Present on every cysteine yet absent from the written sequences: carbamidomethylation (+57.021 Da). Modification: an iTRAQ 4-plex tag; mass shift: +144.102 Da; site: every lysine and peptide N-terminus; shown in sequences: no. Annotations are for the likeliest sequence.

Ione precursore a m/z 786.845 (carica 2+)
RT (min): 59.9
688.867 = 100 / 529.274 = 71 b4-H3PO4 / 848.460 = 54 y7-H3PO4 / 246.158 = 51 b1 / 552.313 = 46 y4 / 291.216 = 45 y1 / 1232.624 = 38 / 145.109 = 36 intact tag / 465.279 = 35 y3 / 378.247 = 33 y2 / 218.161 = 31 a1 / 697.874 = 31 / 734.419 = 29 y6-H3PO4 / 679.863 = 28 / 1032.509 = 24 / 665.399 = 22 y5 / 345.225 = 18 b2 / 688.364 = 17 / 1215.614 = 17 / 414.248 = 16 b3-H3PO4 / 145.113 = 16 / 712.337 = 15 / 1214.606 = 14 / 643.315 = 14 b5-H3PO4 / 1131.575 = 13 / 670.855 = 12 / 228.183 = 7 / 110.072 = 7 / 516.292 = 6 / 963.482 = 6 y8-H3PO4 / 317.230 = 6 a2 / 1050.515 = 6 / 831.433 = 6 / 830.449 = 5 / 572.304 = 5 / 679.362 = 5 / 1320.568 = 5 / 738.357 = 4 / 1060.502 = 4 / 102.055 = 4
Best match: TVS(+79.97)DNS(+79.97)LSSSK
P(correct): 99%
Modified residues: phosphorylation on S3 and phosphorylation on S6
Molecular formula: C52[13C]6H103N15[15N]2O29P2
Calculated monoisotopic mass: 1571.6725 Da
Explained intensity: 57%
From protein: Formin-binding protein 1 (Fnbp1, Q80TY0)
Species: Mus musculus
Stretches of unproven order: S3-S6

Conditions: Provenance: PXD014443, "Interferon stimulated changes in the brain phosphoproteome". The sample under study is from Mus musculus. Urea/thiourea lysis, reduction/alkylation, trypsin digestion, 4-plex iTRAQ labelling, phosphopeptide enrichment into single, multi and non-phosphorylated pools, offline HILIC fractionation (10 fractions), DDA on Q Exactive Plus. Experimental condition: material: primary astrocytes; extract: singly phosphorylated peptides; fraction: 2. Protein cleavage by trypsin.